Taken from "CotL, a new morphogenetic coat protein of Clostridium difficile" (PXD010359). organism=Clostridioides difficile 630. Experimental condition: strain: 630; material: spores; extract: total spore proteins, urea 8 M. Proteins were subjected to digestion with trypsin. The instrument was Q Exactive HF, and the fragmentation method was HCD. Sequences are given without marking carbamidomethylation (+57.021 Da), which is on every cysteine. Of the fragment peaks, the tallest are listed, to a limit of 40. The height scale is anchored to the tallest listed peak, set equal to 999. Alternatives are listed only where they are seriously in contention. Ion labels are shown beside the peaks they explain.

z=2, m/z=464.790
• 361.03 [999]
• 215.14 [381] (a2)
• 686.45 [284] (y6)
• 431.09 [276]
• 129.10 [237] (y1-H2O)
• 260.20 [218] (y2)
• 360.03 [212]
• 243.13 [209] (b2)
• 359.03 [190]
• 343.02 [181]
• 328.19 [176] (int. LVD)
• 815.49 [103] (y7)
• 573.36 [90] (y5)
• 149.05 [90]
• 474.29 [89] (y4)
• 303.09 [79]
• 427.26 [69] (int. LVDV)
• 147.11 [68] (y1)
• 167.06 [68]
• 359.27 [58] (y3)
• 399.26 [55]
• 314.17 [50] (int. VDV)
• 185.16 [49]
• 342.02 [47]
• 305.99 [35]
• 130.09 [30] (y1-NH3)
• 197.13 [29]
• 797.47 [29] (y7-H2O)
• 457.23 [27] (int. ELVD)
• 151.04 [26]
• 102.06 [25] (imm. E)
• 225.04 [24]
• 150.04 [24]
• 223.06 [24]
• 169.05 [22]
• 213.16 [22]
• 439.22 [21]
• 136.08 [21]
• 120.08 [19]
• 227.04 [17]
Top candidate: LELVDVLK [firm]
Mods: none; Formula: C43H77N9O13; Monoisotopic mass: 927.5641 Da; Bond coverage: 7 of 7; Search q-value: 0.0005; Protein: Cobyric acid synthase (cobQ, Q180T4); Location: 109-116; Measured neutral mass: 927.565 Da